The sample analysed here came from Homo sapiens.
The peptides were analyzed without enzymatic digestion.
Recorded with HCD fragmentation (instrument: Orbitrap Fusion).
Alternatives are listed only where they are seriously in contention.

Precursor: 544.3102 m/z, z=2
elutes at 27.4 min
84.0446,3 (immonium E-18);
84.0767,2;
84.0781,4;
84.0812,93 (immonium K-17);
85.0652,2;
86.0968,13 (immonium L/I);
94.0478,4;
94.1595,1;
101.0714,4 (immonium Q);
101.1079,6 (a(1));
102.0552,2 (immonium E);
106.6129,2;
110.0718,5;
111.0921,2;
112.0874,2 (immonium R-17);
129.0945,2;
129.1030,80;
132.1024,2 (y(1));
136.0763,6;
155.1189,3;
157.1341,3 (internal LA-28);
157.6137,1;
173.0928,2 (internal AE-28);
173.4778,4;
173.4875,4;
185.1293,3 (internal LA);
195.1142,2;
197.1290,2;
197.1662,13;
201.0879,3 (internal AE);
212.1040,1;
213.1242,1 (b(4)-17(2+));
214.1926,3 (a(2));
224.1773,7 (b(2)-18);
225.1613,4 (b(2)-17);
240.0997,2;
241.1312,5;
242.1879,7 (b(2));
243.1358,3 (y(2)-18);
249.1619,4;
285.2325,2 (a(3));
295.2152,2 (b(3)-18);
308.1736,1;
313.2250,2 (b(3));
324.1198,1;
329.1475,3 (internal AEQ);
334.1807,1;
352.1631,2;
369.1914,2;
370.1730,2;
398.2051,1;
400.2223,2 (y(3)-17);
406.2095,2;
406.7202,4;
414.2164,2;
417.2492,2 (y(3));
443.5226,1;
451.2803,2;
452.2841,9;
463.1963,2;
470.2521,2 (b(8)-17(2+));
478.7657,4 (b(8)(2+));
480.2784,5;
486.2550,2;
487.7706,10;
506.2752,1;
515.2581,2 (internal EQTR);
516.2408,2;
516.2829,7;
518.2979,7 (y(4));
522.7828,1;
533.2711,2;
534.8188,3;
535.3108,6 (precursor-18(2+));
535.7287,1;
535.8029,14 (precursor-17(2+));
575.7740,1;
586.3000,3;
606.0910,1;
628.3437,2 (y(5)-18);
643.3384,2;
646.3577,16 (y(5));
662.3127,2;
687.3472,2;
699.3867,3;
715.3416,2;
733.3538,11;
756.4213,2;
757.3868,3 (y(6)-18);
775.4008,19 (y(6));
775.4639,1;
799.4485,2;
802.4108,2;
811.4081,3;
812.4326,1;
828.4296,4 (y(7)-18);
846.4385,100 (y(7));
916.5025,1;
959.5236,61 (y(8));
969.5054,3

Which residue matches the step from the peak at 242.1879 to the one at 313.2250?
Taking the difference yields 71.0371, in agreement with alanine (A), residue mass 71.0371.

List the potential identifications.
{"KLAEQTREL": "99%"}

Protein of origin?
Transmembrane protein 203 (TMEM203, Q969S6), residues 104 to 112.

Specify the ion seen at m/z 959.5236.
The ion at m/z 959.5236 is y(8), corresponding to the last 8 residues (LAEQTREL), charge 1+.